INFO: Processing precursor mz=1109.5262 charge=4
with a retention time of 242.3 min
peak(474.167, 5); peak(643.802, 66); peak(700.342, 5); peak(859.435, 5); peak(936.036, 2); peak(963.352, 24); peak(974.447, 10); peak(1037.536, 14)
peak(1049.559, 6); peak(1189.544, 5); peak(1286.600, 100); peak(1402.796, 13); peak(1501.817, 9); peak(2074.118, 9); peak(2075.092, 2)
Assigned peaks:
y7: 859.435
y8 +D: 974.447
y10 +SQ: 1189.544
y11 +P: 1286.600
y11^2+: 643.802
y12^2+ +L: 700.342
b18: 2074.118
b18^2+: 1037.536
int PC[Carbamidomethyl]TD: 474.167
Sequences that fit:
1. LLQSMGFDQVFNIVDRPIPC[Carbamidomethyl]TDC[Carbamidomethyl]LTDLPSQDQNEDVVR (60%)

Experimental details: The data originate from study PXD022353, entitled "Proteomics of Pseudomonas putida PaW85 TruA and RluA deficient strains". organism=Pseudomonas putida KT2440. Recorded for this sample: strain: PaW85 (KT2440 isogenic); material: whole cells; genotype: truA deletion; medium: M9 glucose + casamino acids; time: mid-log phase. Cleaved with trypsin. Acquisition instrument: LTQ Orbitrap XL.